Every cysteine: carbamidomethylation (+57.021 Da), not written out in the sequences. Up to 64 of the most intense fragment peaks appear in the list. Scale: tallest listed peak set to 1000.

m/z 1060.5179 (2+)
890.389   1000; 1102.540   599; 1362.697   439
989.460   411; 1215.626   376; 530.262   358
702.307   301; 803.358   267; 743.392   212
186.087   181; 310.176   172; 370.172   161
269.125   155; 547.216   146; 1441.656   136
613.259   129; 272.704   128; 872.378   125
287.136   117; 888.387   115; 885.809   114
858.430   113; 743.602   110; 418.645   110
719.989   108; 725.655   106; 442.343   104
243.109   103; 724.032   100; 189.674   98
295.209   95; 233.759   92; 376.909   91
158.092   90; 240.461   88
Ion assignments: a2 (158.092), b2 (186.087), internal NQ (243.109), b3-18 (269.125), b3 (287.136), y2 (310.176), b4-18 (370.172), y4 (530.262), b6-17 (613.259), y6 (702.307), y7 (803.358), y8-18 (872.378), b8-17 (888.387), y8 (890.389), y9 (989.460), y10 (1102.540), y11 (1215.626), y12 (1362.697)
Peptide matches:
  NATTNQQFILVSTGDGYYK (confidence 0.99)
Modifications: none; Chemical formula: C94H142N24O32; Error: -0.4 ppm; Intensity explained: 72%; Bond coverage: 11 of 18; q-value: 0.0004; Source protein: Beta-1,3-glucanase-like protein Glycoside hydrolase family 64 (Fjoh_4176, A5FC90); Organism: Flavobacterium johnsoniae; Order taken from the database: N1-A2, T4-Q7, G14-D15, G16-Y17, Y18-K19

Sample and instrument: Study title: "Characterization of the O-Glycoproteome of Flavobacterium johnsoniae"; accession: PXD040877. Sample from Flavobacterium johnsoniae UW101. The sample: strain: UW101; extract: SDS-PAGE gel bands, trypsin digest. Digestion of the proteins employed trypsin. Tandem mass spectra were obtained on Orbitrap Fusion Lumos.